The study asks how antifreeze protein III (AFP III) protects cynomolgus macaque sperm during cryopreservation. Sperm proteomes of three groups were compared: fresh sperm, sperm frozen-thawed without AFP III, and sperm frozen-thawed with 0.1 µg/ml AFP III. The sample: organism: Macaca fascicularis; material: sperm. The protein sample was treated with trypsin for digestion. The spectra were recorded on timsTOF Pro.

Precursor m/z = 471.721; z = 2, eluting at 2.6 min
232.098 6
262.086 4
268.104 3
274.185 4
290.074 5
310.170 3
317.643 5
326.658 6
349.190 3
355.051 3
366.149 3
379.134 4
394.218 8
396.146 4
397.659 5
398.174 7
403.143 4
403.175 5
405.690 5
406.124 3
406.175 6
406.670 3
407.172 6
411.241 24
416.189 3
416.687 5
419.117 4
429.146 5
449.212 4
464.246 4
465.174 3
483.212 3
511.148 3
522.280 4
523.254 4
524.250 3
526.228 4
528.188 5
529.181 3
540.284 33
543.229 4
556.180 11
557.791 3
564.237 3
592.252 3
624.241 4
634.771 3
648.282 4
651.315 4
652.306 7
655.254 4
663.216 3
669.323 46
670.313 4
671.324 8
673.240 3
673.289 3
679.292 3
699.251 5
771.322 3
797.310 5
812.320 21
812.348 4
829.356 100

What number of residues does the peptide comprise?
7 residues in total.

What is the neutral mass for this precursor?
Take the m/z, subtract 1.00728, multiply what remains by 2, and you get 941.427 Da.

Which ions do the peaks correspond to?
[(274.185, "y2"), (411.241, "y3"), (540.284, "y4"), (669.323, "y5"), (829.356, "y6"), (394.218, "y3-NH3"), (522.280, "y4-H2O"), (523.254, "y4-NH3"), (651.315, "y5-H2O"), (652.306, "y5-NH3"), (326.658, "y5-NH3(2+)"), (812.320, "y6-NH3"), (406.175, "y6-H2O(2+)"), (406.670, "y6-NH3(2+)"), (396.146, "int(EEH)"), (419.117, "int(C[Carbamidomethyl]EE)"), (556.180, "int(C[Carbamidomethyl]EEH)")]

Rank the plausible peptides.
IC[Carbamidomethyl]EEHVR [high, 99%]

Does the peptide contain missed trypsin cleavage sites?
None present.

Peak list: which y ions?
y2, y3, y4, y5 and y6.